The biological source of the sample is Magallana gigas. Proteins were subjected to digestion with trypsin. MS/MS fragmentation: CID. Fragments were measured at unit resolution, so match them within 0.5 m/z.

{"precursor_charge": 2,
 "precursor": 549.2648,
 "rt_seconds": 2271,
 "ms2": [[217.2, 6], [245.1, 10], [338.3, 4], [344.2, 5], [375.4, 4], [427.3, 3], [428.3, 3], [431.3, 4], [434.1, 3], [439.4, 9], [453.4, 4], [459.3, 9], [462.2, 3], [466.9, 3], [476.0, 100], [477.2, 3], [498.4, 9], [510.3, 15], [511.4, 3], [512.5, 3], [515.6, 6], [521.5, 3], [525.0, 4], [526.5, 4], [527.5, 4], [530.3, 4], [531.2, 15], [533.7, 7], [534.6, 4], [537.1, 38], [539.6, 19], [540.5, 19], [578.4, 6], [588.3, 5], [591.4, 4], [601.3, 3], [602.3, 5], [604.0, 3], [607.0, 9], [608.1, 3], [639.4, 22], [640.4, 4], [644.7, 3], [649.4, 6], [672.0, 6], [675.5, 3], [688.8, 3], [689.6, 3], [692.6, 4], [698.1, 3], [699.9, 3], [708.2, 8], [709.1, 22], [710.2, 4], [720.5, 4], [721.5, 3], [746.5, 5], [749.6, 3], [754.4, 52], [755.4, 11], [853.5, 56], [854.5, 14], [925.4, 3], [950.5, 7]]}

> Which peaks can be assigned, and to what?
338.3 → y2+ +YR
439.4 → y3+ +T
510.3 → y4+ +A
639.4 → y5+ +E
754.4 → y6+ +D
853.5 → y7+ +V
950.5 → y8+ +P
476.0 → y8++
245.1 → b2+ +FP
344.2 → b3+ +V
459.3 → b4+ +D
588.3 → b5+ +E
217.2 → a2+
431.3 → a4+
511.4 → y4+ isotope
640.4 → y5+ isotope
755.4 → y6+ isotope
854.5 → y7+ isotope

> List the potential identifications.
FPVDEATYR
Assignment confidence: secure, 99%

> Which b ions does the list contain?
b2, b3, b4 and b5.